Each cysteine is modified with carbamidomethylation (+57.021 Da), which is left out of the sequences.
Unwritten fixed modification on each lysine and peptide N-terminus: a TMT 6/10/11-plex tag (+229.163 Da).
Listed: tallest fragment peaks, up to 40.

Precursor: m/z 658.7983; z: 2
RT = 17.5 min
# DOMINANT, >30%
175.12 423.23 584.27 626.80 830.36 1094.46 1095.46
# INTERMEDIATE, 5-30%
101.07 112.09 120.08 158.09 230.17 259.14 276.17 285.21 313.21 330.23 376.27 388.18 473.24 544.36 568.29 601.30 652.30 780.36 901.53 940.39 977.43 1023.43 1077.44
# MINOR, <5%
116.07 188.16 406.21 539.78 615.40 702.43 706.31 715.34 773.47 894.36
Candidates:
* M(ox)CQGGDFTR (confidence 0.99)
Calculated mass: 1315.5852 Da | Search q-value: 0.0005 | Precursor neutral mass: 1315.582 Da | Residues whose order the peaks leave open: G4-D6
Fragment matches:
101.07: imm(Q)
112.09: imm(R-NH3)
120.08: imm(F)
158.09: y1-NH3+
175.12: y1+
230.17: intact tag
259.14: y2-NH3+
276.17: y2+
406.21: y3-NH3+
423.23: y3+
473.24: b2-CH4SO+
601.30: b3-CH4SO+
626.80: p-CH4SO++
652.30: y6+
715.34: b5-CH4SO+
780.36: y7+
830.36: b6-CH4SO+
894.36: b6+
940.39: y8+
977.43: b7-CH4SO+

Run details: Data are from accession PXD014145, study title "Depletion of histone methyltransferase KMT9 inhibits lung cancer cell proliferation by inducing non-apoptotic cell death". The sample was sourced from Homo sapiens. Cells lysed in RapiGest/HEPES, reduced (DTT), alkylated (iodoacetamide), two-step trypsin digestion, iST desalting, TMT-10plex labelling, high-pH reversed-phase fractionation; nanoLC C18 on Q Exactive Plus, DDA top-10. The sample: strain: A549; material: cells; time: 3 days after transfection; medium: DMEM with 10% fetal calf serum; mixed conditions: siControl and siKMT9alpha knock-down, 4 replicates each. Digestion: trypsin. The fragments were produced by HCD.